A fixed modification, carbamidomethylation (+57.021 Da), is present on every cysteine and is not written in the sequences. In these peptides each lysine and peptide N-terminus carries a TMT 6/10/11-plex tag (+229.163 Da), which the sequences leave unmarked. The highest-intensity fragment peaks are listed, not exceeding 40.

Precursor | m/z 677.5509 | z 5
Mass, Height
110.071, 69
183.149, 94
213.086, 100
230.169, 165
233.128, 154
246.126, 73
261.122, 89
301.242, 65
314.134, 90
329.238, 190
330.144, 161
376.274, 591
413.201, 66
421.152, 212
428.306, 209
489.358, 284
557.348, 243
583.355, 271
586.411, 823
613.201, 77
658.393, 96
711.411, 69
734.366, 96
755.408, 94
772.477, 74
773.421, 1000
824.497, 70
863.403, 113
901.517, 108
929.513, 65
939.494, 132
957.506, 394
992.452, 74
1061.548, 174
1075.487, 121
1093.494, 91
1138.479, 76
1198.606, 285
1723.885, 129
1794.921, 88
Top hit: VVETDPSPYCIVAPDTVIHCEGEPIK
Probability correct: 99%
Elemental formula: C144[13C]8H241N33[15N]2O47S2 | Calculated monoisotopic mass: 3382.7195 Da | Precursor error: -0.4 ppm | Bonds covered: 15 of 25 | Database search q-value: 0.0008 | Precursor neutral mass: 3382.718 Da | Order not fixed by the main ion series: P6-S7, P8-V12, P14-I18, G22-E23
Interpreted peaks: 376.27: y1; 489.36: y2; 586.41: y3; 772.48: y5; 901.52: y6; 1061.55: y7; 1198.61: y8; 1723.89: y13; 1794.92: y14; 329.24: b1; 428.31: b2; 557.35: b3; 658.39: b4; 773.42: b5; 957.51: b7; 755.41: b5-H2O; 939.49: b7-H2O; 301.24: a1; 929.51: a7; 213.09: int(DP); 233.13: int(PY-CO); 261.12: int(PY); 314.13: int(TDP); 413.20: int(PDTV); 421.15: int(PYC); 110.07: immonium H; 230.17: whole tag

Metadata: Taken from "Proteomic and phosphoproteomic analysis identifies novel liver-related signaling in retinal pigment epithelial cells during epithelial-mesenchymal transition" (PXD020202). The analysed material came from Homo sapiens. Recorded for this sample: strain: hiPSC-derived retinal pigment epithelium (from IMR-90 fibroblast iPSCs); material: cells. The peptides come from proteins digested with trypsin. Mass spectrometer: Q Exactive. Fragment peaks have been charge-reduced to 1+ wherever their charge could be determined.